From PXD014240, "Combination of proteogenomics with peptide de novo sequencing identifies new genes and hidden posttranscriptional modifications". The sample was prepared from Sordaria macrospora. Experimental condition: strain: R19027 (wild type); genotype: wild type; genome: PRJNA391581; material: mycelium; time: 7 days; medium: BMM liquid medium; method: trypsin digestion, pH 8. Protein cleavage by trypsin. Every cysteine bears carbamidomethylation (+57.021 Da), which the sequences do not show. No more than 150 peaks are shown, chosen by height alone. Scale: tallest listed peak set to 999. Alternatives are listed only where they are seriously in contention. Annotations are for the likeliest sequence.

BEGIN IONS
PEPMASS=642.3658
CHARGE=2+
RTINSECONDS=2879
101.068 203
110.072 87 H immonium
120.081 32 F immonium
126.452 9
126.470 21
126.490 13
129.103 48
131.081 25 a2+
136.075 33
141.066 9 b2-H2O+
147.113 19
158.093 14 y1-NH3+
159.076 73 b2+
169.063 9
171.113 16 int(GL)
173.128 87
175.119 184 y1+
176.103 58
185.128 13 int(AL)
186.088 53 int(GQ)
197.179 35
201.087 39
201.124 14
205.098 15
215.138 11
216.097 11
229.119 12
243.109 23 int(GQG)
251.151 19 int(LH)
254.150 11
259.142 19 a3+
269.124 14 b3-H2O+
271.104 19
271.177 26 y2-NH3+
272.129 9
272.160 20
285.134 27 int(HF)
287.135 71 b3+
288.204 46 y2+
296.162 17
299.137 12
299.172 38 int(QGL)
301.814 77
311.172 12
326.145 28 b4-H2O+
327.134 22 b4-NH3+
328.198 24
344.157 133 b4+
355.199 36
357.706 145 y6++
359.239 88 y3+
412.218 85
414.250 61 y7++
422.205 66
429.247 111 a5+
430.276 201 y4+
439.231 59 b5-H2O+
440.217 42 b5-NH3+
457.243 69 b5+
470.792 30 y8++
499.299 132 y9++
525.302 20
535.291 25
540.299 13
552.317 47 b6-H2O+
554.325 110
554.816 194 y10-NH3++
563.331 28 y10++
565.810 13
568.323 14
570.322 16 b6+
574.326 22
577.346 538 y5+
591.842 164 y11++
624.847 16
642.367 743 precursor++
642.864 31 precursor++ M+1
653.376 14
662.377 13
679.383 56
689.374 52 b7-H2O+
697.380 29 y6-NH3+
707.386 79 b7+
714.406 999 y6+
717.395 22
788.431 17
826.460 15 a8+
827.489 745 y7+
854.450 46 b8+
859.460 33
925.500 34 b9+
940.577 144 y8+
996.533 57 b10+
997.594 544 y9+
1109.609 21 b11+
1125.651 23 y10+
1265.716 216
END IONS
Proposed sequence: TGQGLLHFAALR
ID confidence: 99%
PTMs: none; Chemical formula: C58H94N18O15; Explained intensity: 80%; Backbone bonds with an ion: 11 of 11; Source protein: DNA mismatch repair protein HSM3 N-terminal domain-containing protein (SMACR_09050, A0A8S8ZKG2); Measured neutral mass: 1282.717 Da; Residues whose order the peaks leave open: none